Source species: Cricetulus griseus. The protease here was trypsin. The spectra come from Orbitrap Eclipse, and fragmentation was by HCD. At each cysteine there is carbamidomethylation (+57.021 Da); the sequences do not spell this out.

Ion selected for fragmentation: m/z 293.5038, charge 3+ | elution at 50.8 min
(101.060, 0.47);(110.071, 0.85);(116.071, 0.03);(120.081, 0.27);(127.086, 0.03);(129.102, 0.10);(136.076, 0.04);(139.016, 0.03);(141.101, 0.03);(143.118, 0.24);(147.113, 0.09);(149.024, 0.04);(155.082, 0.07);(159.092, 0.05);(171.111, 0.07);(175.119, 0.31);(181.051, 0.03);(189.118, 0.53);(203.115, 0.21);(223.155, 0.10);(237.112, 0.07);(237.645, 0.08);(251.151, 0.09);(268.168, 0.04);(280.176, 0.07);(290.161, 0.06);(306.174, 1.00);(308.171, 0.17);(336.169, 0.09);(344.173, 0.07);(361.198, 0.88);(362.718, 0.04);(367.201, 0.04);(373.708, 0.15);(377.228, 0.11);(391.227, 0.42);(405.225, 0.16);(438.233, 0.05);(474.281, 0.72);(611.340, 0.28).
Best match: PGLHIWR
Est. probability: 0.99
Modified residues: none
Molecular formula: C42H63N13O8
Calculated monoisotopic mass: 877.4923 Da
Precursor error: -3.0 ppm
Observed mass: 877.490 Da
Specificity: one end was not made by the enzyme
Residues whose order the peaks leave open: none
Fragment ions:
y4 2+: 306.174
y2: 361.198
imm(H): 110.071
y3: 474.281
y6 2+: 391.227
y1: 175.119
y4: 611.340
internal GL-CO: 143.118
b4 2+: 203.115
internal GLH: 308.171
b4: 405.225
a4: 377.228
internal LH-CO: 223.155
internal LH: 251.151
y3 2+: 237.645
b2: 155.082
y2-NH3: 344.173
internal GL: 171.111
imm(W): 159.092
y5 2+: 362.718
b3: 268.168
a2: 127.086